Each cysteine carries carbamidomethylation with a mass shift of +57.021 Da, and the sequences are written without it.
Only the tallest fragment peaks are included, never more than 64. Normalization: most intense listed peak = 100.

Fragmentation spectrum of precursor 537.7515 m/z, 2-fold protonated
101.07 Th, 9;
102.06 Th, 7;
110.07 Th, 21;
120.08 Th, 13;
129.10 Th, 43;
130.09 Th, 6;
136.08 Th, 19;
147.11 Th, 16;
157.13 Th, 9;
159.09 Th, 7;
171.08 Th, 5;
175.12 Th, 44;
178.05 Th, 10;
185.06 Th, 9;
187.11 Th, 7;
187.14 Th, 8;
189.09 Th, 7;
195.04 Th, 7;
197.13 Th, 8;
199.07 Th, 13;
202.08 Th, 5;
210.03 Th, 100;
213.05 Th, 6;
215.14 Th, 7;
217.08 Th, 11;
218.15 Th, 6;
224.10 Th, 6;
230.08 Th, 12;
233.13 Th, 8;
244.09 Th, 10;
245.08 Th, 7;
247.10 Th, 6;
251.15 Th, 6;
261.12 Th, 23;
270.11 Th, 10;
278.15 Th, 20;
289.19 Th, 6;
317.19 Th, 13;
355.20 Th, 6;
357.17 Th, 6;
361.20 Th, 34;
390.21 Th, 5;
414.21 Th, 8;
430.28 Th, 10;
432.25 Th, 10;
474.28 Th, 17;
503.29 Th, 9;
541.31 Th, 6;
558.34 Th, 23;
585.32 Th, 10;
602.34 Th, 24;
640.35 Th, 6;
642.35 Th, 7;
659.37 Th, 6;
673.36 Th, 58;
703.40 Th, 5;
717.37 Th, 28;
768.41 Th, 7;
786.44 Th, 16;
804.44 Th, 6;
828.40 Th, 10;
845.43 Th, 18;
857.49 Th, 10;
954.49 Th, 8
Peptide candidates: {"DNQDQLWR": "high"}
Modified residues: none; Formula: C45H67N15O16; Mass error: -0.5 ppm; Share of listed intensity explained: 27%; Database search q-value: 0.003
Annotated peaks: Q immonium at 101.07 | W immonium at 159.09 | y1 at 175.12 | a2 at 202.08 | b2-NH3 at 213.05 | b2 at 230.08 | y2 at 361.20 | y6-H2O 2+ at 414.21 | y3 at 474.28 | y4-NH3 at 585.32 | y4 at 602.34 | y5 at 717.37 | y6-NH3 at 828.40 | y6 at 845.43

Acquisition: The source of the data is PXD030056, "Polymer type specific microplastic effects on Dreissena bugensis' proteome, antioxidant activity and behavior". In terms of species, the sample is from Dreissena rostriformis bugensis. The sample: material: digestive gland. Proteolytic enzyme: trypsin. Spectrometer: Q Exactive HF-X.